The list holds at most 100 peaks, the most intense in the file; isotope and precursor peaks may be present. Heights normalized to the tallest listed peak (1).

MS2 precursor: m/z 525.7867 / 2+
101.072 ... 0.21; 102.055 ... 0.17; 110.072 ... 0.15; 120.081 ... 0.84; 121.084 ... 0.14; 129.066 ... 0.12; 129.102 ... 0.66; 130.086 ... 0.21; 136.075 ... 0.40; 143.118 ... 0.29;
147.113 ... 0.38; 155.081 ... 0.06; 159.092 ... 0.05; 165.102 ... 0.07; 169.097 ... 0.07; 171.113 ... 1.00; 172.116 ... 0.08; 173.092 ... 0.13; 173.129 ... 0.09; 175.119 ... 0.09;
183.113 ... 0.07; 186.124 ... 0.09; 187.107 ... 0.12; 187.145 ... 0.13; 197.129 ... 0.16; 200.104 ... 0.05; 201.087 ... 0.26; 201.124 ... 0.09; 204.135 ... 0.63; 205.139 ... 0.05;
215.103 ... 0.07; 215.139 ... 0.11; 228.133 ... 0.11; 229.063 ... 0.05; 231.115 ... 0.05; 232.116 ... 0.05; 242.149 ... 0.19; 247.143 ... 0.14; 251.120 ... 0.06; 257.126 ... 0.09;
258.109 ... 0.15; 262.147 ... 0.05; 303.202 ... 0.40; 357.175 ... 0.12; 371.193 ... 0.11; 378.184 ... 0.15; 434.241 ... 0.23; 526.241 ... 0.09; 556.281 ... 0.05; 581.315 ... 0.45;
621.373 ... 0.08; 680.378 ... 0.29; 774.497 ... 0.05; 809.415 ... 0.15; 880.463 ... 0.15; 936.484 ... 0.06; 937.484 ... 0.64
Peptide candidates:
* LGAQ(+0.98)VFMVGK [very high, 99%]
PTMs: deamidation on Q4 | Formula: C48H79N11O13S | Error: +0.9 ppm | Backbone bonds with an ion: 9 of 9 | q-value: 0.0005 | Source protein: Ribokinase (rbsK, P36945) | Protein positions: 51-60 | Species: Bacillus subtilis | Order not fixed by the main ion series: none
Peak labels: 101.07 internal-GA-CO | 120.08 imm(F) | 121.08 imm(F) iso1 | 129.07 internal-GA | 129.10 y1-H2O | 130.09 y1-NH3 | 143.12 a2 | 147.11 y1 | 171.11 b2 | 172.12 b2 iso1 | 173.09 internal-AQ(+0.98)-CO | 186.12 y2-H2O | 187.11 y2-NH3 | 201.09 internal-AQ(+0.98) | 204.14 y2 | 205.14 y2 iso1 | 231.12 internal-MV | 242.15 b3 | 247.14 internal-VF | 258.11 internal-GAQ(+0.98) | 303.20 y3 | 357.18 internal-GAQ(+0.98)V | 371.19 b4 | 378.18 internal-VFM | 434.24 y4 | 581.32 y5 | 680.38 y6 | 809.42 y7 | 880.46 y8 | 937.48 y9

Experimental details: The sample comes from Bacillus subtilis subsp. subtilis str. 168. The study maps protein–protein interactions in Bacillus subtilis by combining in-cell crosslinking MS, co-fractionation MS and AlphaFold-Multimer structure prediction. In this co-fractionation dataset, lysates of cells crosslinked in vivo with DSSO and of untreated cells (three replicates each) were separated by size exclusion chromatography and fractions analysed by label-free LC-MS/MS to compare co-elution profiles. Experimental condition: strain: 168. The digest was prepared with trypsin. The experiment used Q Exactive as its mass spectrometer.